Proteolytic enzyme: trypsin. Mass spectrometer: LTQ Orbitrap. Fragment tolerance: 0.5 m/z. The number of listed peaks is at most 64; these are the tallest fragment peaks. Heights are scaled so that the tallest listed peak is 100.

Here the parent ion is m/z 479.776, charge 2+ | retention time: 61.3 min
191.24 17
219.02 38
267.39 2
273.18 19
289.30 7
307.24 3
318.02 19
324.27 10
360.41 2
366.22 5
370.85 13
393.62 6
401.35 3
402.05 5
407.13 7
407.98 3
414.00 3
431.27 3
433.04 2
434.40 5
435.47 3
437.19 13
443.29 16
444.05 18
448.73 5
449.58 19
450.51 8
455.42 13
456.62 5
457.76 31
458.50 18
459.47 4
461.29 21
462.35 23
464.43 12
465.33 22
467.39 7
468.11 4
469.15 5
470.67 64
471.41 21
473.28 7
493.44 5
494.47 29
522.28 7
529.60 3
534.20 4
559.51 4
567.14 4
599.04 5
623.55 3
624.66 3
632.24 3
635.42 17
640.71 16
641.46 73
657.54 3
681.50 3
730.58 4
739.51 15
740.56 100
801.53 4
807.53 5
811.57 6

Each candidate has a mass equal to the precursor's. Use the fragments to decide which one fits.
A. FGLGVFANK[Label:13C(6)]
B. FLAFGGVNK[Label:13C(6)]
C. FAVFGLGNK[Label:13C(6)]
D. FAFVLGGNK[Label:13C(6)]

The answer is C, FAVFGLGNK[Label:13C(6)]. How many b and y ions match? 4 for A, 3 for B, 13 for C and 11 for D.

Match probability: 0.99
Interpreted peaks: 267.39: y2; 324.27: y3; 437.19: y4; 494.47: y5; 641.46: y6; 740.56: y7; 370.85: y7^2; 811.57: y8; 219.02: b2; 318.02: b3; 465.33: b4; 522.28: b5; 635.42: b6; 307.24: y3-17; 191.24: a2; 470.67: precursor-18^2